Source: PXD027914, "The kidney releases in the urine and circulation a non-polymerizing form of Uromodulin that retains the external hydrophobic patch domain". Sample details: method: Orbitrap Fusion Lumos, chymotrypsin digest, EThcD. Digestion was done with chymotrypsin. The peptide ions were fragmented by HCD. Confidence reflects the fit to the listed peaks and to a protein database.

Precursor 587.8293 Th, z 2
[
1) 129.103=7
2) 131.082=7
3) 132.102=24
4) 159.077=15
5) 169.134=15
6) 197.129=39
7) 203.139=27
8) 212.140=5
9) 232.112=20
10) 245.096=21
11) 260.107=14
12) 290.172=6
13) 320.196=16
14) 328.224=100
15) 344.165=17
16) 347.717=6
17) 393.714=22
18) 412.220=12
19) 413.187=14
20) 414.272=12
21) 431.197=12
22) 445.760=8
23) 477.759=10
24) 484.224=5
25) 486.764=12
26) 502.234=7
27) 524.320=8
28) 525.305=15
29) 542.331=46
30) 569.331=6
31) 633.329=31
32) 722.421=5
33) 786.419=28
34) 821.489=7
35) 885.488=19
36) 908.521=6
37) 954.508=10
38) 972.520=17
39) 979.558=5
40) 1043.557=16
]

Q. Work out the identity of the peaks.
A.
y1	132.102
y2	203.139
y3	290.172
y6	633.329
b4	414.272
b5	542.331
b6^2	320.196
b7	786.419
b7^2	393.714
b8	885.488
b9	972.520
b9^2	486.764
b10	1043.557
y6-64	569.331
b2-18	212.140
b5-18	524.320
b5-17	525.305
b7-64	722.421
b8-64	821.489
b9-64	908.521
b9-18	954.508
b9-18^2	477.759
b10-64	979.558
internal SA-28	131.082
internal SA	159.077
internal PM(ox)	245.096
internal PM(ox)V	344.165
internal PM(ox)VS	431.197
internal PM(ox)VSA	502.234

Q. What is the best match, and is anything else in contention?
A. KTALQPM(ox)VSAL (prob. 99%)

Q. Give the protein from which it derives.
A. Uromodulin (UMOD, P07911), residues 436 to 446.

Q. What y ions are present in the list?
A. y1, y2, y3 and y6.